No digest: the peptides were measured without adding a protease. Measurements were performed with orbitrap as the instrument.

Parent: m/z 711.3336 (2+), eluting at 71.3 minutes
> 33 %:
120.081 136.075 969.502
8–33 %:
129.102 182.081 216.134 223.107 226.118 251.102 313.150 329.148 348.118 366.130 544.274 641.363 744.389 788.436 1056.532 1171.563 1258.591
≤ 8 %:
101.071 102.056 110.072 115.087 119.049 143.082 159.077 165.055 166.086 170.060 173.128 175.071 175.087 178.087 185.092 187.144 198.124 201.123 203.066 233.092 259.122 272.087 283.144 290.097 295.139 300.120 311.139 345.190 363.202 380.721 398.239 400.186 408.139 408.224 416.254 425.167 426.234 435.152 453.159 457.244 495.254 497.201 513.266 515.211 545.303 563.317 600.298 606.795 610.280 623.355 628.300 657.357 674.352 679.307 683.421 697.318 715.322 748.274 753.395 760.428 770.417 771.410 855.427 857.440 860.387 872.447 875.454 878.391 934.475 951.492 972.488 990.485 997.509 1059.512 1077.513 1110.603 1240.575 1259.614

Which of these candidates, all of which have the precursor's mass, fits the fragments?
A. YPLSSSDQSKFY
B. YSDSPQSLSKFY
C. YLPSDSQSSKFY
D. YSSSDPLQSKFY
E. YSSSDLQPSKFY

B

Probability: 0.99
Ion assignments: y1 182.081; y2 329.148; y3 457.244; y4 544.274; y5 657.357; y6 744.389; y7 872.447; y8 969.502; y9 1056.532; y10 1171.563; y11 1258.591; b2 251.102; b3 366.130; b4 453.159; b8 878.391; b11 1240.575; y2-H2O 311.139; y7-NH3 855.427; y8-H2O 951.492; b2-H2O 233.092; b3-H2O 348.118; b4-H2O 435.152; b7-NH3 748.274; a2 223.107; a4 425.167; internal-SL-CO 173.128; internal-SD-CO 175.071; internal-SP 185.092; internal-PQ-CO 198.124; internal-SL 201.123; internal-SD 203.066; internal-SK 216.134; internal-PQ 226.118; internal-SDS-H2O 272.087; internal-SDS 290.097; internal-SPQ-H2O 295.139; internal-DSP 300.120; internal-SPQ 313.150; internal-SKF-H2O 345.190; internal-SKF 363.202; internal-PQSL 426.234; internal-PQSLS 513.266; internal-PQSLSK 641.363; Imm-Q 101.071; Imm-F 120.081; Imm-Y 136.075